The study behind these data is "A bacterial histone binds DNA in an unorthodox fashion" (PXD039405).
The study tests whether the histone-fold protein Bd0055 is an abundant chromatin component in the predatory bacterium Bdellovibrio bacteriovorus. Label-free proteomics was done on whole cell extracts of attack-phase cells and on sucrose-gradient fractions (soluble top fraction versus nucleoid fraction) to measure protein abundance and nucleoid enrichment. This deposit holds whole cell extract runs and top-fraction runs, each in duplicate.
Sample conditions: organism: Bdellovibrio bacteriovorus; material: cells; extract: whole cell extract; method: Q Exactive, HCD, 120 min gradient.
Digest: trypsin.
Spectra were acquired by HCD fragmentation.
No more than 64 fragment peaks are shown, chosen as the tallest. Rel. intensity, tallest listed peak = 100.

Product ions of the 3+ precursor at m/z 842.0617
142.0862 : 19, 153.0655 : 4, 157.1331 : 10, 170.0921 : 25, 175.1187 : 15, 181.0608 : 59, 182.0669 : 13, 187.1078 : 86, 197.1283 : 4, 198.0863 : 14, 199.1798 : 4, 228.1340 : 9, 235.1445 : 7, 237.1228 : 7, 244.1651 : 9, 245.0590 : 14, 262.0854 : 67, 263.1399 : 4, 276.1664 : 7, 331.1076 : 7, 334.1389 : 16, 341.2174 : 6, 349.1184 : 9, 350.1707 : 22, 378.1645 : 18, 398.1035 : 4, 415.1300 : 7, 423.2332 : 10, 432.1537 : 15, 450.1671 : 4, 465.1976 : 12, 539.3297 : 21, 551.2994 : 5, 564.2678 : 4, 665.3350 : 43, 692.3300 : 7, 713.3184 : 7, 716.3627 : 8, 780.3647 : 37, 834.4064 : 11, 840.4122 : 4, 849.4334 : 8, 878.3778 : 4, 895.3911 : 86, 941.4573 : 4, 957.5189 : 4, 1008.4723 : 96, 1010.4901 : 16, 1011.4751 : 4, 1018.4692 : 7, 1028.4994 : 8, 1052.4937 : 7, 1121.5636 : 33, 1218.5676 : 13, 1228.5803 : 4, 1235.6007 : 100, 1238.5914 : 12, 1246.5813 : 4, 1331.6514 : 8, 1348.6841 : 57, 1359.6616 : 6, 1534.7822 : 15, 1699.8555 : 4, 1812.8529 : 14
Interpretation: NM(ox)STYVDYK(cm)INLLDDNQFTR (0.75)
Precursor neutral mass: 2523.163 Da
Fragment annotation:
- 175.1187: y1
- 198.0863: b2-CH4SO
- 228.1340: internal IN
- 235.1445: internal YV-CO
- 245.0590: b2-NH3
- 262.0854: b2
- 263.1399: internal YV
- 276.1664: y2
- 331.1076: b3-H2O
- 341.2174: internal INL
- 349.1184: b3
- 350.1707: internal YK(cm)
- 378.1645: internal YVD
- 423.2332: y3
- 432.1537: b4-H2O
- 450.1671: b4
- 465.1976: internal DYK(cm)
- 551.2994: y4
- 564.2678: internal VDYK(cm)
- 665.3350: y5
- 780.3647: y6
- 849.4334: y13++
- 895.3911: y7
- 1008.4723: y8
- 1121.5636: y9
- 1218.5676: y10-NH3
- 1235.6007: y10
- 1331.6514: y11-NH3
- 1348.6841: y11
- 1534.7822: y12